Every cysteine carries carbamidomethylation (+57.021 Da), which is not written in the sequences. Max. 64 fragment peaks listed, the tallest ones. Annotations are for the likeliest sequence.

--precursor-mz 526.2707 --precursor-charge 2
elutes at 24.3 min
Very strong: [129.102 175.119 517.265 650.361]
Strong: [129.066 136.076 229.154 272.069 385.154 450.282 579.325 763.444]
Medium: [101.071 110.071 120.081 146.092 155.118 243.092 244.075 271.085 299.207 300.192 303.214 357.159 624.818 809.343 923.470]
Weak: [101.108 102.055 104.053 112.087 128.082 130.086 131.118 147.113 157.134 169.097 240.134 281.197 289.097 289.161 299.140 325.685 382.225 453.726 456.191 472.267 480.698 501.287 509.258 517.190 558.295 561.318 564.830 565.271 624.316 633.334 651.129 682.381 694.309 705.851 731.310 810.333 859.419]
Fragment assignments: [(101.071, "a1"), (101.108, "immonium K"), (102.055, "immonium E"), (112.087, "immonium R-17"), (120.081, "immonium F"), (175.119, "y1"), (271.085, "b2-18"), (272.069, "b2-17"), (289.097, "b2"), (303.214, "y2"), (325.685, "y5(2+)"), (382.225, "y6(2+)"), (385.154, "b3-17"), (450.282, "y3"), (453.726, "y7-17(2+)"), (456.191, "b4-17"), (517.265, "precursor-18(2+)"), (561.318, "y4-18"), (579.325, "y4"), (633.334, "y5-17"), (650.361, "y5"), (763.444, "y6"), (859.419, "b7-18"), (923.470, "y7")]
Rank 1: QCLAEFKR - 0.99
Chemical formula: C45H74N14O13S
Monoisotopic mass: 1050.5280 Da
Precursor error: -1.1 ppm
Explained intensity: 54%
Bonds covered: 7 of 7
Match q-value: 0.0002
Protein match: Probable rRNA-processing protein EBP2 (EBNA1BP2, Q99848)
Precursor neutral mass: 1050.527 Da

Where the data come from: Biological source: Homo sapiens. Proteolytic enzyme: trypsin. The mass spectrometer used was Orbitrap Exploris 240, with HCD as the fragmentation method.